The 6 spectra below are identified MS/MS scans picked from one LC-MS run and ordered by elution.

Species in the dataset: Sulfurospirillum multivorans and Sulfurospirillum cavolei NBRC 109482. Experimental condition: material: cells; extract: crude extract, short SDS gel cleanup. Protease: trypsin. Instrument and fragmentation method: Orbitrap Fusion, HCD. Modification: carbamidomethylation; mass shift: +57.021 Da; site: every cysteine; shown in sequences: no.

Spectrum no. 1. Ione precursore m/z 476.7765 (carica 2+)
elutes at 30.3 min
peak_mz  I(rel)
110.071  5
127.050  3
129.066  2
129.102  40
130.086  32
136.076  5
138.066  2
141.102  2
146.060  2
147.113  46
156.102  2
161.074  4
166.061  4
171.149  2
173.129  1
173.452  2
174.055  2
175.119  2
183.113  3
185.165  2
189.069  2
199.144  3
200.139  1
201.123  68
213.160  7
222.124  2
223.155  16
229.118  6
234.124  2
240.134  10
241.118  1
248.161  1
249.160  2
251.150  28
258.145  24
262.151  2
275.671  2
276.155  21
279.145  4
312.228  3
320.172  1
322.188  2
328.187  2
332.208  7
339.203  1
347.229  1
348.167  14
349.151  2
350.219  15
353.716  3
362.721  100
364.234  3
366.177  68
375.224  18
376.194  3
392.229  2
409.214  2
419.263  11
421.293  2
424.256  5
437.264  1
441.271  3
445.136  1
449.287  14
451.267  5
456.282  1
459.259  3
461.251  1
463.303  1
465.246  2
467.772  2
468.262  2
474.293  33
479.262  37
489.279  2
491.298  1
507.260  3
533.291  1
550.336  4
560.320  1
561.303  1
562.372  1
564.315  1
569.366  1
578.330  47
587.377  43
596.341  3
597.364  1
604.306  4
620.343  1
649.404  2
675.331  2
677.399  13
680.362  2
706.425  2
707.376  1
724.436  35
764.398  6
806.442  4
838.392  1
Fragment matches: y1 +K at 147.11, y2 +E at 276.16, y3 +V at 375.22, y4 +V at 474.29, y5 +I at 587.38, y6 +H at 724.44, y6++ at 362.72, y7++ +I at 419.26, b2 +DI at 229.12, b3 +H at 366.18, b4 +I at 479.26, b4++ at 240.13, b5 +V at 578.33, b6 +V at 677.40, b6++ at 339.20, b7 +E at 806.44, y1-H2O at 129.10, y1-NH3 at 130.09, y2-H2O at 258.15, y4-H2O at 456.28, y5-H2O at 569.37, y6-H2O at 706.43, y6-H2O++ at 353.72, b3-H2O at 348.17, b4-H2O at 461.25, b5-H2O at 560.32, a2 at 201.12, a4 at 451.27, a5 at 550.34, a6 at 649.40, precursor-H2O++ at 467.77, precursor-NH3++ at 468.26, internal VV-CO at 171.15, internal IV-CO at 185.17, internal VV at 199.14, internal IV at 213.16, internal IH-CO at 223.16, internal IH at 251.15, internal IVV at 312.23, internal VVE at 328.19, internal HIV at 350.22, internal IHI at 364.23, internal IVVE at 441.27, internal HIVV at 449.29, internal IHIV at 463.30, immonium H at 110.07
Candidates, best first:
1) DIHIVVEK (99%)
Modifications: none
Precursor mass error: -0.5 ppm
Organism: Sulfurospirillum multivorans
Likely interfering peptide: GMGSIGAMTK/2 at m/z 476.73, with b2 at 189.07, y2 at 248.16, y5 at 507.26, y6 at 620.34, y7 at 707.38, y8 at 764.40

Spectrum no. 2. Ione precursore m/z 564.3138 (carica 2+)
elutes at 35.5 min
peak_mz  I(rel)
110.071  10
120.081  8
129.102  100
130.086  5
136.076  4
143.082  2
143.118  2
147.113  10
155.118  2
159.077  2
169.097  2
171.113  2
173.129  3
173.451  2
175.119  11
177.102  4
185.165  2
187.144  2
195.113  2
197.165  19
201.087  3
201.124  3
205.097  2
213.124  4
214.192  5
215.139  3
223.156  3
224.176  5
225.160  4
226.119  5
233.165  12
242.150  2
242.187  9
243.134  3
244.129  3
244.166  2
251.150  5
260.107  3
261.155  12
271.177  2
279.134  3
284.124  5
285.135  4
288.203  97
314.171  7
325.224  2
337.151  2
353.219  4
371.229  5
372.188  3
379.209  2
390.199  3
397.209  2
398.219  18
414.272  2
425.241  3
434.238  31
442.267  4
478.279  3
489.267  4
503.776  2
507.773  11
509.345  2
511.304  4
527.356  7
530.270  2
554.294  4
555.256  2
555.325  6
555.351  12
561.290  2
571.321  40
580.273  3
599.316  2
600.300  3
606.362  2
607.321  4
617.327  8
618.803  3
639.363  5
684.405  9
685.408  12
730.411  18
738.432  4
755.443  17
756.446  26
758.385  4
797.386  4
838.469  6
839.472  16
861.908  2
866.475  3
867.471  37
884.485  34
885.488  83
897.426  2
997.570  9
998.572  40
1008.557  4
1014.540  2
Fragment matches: y1 +K at 147.11, y3 +EN at 390.20, y4 +V at 489.27, y5 +Q at 617.33, y6 +L at 730.41, y8 +FH at 1014.54, y8++ at 507.77, b3 +IFH at 398.22, b4 +L at 511.30, b5 +Q at 639.36, b6 +V at 738.43, b7 +E at 867.47, b7++ at 434.24, y1-H2O at 129.10, y1-NH3 at 130.09, y2-NH3 at 244.13, y3-H2O at 372.19, y5-H2O at 599.32, y5-NH3 at 600.30, a2 at 233.17, internal HLQ at 379.21, internal HLQV at 478.28, immonium H at 110.07, immonium F at 120.08
Candidates, best first:
1) IFHLQVENK (99%)
Modifications: none
Precursor mass error: -0.4 ppm
Organism: Sulfurospirillum multivorans
Likely interfering peptide: KIEALPADLR/2 at m/z 563.34, with y1 at 175.12, b2 at 242.19, y2 at 288.20, b3 at 371.23, b4 at 442.27, b5 at 555.35, y5 at 571.32, y6 at 684.41, y7 at 755.44, b8 at 838.47, y8 at 884.49, y9 at 997.57

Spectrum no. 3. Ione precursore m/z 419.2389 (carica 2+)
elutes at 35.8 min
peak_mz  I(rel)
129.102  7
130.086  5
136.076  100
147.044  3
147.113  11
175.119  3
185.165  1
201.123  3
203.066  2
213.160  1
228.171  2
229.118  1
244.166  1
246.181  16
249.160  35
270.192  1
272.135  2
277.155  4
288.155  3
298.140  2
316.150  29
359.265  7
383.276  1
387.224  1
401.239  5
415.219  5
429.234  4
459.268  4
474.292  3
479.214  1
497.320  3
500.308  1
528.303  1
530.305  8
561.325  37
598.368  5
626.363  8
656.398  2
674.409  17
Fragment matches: y1 +K at 147.11, y2 +V at 246.18, y3 +I at 359.27, y4 +D at 474.29, y5 +S at 561.33, y6 +L at 674.41, b2 +YL at 277.16, b4 +SD at 479.21, y1-H2O at 129.10, y1-NH3 at 130.09, y2-H2O at 228.17, y6-H2O at 656.40, a2 at 249.16, internal IV-CO at 185.17, internal LS at 201.12, internal SD at 203.07, internal IV at 213.16, internal DI at 229.12, internal LSD-H2O at 298.14, internal LSD at 316.15, internal SDIV at 415.22, internal LSDI at 429.23, immonium Y at 136.08
Candidates, best first:
1) YLSDIVK (99%)
Modifications: none
Precursor mass error: -1.3 ppm
Organism: Sulfurospirillum multivorans

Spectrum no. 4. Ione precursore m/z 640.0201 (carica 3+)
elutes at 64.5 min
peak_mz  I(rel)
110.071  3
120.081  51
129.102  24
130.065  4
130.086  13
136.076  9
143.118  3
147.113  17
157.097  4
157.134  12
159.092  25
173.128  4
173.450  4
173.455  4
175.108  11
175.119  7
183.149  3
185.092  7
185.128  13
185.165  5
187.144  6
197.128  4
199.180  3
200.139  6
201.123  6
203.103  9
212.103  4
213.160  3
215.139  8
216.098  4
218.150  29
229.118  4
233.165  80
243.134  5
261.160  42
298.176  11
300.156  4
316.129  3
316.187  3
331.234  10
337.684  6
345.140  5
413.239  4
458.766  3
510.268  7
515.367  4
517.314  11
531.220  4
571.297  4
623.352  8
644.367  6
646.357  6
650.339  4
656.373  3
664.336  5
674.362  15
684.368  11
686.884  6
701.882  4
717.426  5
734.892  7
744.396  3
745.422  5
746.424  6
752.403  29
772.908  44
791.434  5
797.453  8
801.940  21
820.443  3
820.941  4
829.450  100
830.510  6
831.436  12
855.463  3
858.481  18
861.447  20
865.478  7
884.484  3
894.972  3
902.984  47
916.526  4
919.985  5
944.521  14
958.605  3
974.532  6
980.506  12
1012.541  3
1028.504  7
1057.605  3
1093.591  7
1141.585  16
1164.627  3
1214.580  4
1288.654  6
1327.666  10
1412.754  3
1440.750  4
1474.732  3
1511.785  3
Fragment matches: y1 +K at 147.11, y2 +A at 218.15, y3 +I at 331.23, y4 +W at 517.31, y5 +E at 646.36, y7 +SQ at 861.45, y8 +I at 974.53, y11++ +REI at 686.88, y12++ +D at 744.40, y13++ +G at 772.91, y14++ +I at 829.45, y15++ +F at 902.98, b2 +IF at 261.16, b7 at 831.44, b8 +I at 944.52, b9 +I at 1057.61, y1-H2O at 129.10, y1-NH3 at 130.09, y2-H2O at 200.14, y2-NH3 at 201.12, y14-H2O++ at 820.44, y14-NH3++ at 820.94, a2 at 233.17, a8 at 916.53, internal IA-CO at 157.13, internal IA at 185.13, internal EI-CO at 215.14, internal SQ at 216.10, internal EI at 243.13, internal EW at 316.13, internal SQE at 345.14, internal SQEW at 531.22, immonium F at 120.08, immonium W at 159.09
Candidates, best first:
1) IFIGDREIISQEWIAK (99%)
Modifications: none
Precursor mass error: +1.3 ppm
Organism: Sulfurospirillum multivorans

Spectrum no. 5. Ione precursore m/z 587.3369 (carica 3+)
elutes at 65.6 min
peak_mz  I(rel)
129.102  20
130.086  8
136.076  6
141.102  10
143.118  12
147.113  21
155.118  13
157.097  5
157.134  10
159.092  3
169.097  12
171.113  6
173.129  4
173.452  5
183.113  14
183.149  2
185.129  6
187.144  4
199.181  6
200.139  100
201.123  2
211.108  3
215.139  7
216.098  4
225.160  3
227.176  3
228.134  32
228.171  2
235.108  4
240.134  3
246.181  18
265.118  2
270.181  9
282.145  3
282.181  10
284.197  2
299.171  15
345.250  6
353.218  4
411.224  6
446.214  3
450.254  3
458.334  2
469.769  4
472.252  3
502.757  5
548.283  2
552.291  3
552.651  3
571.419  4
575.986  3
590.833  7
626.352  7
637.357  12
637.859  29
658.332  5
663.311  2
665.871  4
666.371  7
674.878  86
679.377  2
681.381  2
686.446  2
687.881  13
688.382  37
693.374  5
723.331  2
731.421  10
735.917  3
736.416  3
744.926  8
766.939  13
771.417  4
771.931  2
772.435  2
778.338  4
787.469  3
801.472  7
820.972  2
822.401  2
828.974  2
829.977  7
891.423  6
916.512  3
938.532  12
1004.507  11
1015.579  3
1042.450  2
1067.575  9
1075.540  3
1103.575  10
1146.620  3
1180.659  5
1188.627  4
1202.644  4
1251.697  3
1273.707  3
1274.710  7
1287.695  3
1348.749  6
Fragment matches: y1 +K at 147.11, y2 +V at 246.18, y3 +V at 345.25, y3++ at 173.13, y4 +L at 458.33, y5 +L at 571.42, y6 +D at 686.45, y7 +D at 801.47, y8 +H at 938.53, y8++ at 469.77, y9 +E at 1067.58, y10 +L at 1180.66, y10++ at 590.83, y11 +A at 1251.70, y11++ at 626.35, y12 +P at 1348.75, y12++ at 674.88, y13++ +L at 731.42, y14++ +A at 766.94, b2 +NI at 228.13, b3 +A at 299.17, y1-H2O at 129.10, y1-NH3 at 130.09, y2-H2O at 228.17, y12-H2O++ at 665.87, y12-NH3++ at 666.37, b2-NH3 at 211.11, b3-NH3 at 282.15, a2 at 200.14, internal PA-CO at 141.10, internal IA-CO at 157.13, internal PA at 169.10, internal IA at 185.13, internal LL-CO at 199.18, internal LL at 227.18, internal ALP at 282.18, internal ALPA at 353.22, internal PALE at 411.22, internal PALEH at 548.28, internal PALEHD at 663.31
Candidates, best first:
1) NIALPALEHDDLLVVK (99%)
Modifications: none
Precursor mass error: +0.5 ppm
Organism: Sulfurospirillum multivorans
Likely interfering peptide: SQIKPEEYKDFYQQISHDSTDPLLWSHTK/6 at m/z 587.62, with b2 at 216.10, y4 at 472.25, y5 at 658.33, y6 at 771.42, b9 at 1103.58

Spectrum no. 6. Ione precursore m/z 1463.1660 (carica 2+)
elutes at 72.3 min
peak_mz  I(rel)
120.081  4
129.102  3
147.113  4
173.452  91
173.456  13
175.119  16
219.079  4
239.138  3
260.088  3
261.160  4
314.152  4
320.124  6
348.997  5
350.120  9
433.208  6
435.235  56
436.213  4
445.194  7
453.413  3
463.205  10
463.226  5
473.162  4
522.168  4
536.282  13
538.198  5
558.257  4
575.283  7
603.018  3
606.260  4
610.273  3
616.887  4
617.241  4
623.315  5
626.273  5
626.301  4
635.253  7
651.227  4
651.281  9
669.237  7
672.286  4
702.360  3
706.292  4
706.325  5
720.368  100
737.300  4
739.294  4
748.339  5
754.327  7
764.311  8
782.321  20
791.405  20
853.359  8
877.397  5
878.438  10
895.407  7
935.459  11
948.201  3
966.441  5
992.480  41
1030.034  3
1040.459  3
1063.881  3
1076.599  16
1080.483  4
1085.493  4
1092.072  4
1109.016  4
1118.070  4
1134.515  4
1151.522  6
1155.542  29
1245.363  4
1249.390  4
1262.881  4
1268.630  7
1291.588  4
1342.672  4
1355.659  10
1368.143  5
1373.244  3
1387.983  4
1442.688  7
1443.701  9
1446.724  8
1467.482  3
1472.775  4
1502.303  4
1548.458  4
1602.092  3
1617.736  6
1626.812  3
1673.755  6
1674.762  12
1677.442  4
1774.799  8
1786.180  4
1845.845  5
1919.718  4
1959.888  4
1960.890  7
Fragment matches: y1 +R at 175.12, y3 +PY at 435.24, y4 +T at 536.28, y5 +S at 623.32, y6 +P at 720.37, y7 +A at 791.41, y8 +S at 878.44, y9 +G at 935.46, y10 +G at 992.48, y11 +Y at 1155.54, y12 +I at 1268.63, y13 +S at 1355.66, y14 +S at 1442.69, b2 +LF at 261.16, y6-H2O at 702.36, internal SMM at 350.12, internal SMMI at 463.21, immonium F at 120.08, y14 iso1 at 1443.70
Candidates, best first:
1) LFGESMMIANATGCSSIYGGSAPSTPYR (99%)
Modifications: only the fixed ones
Precursor mass error: +1.1 ppm
Organism: Sulfurospirillum cavolei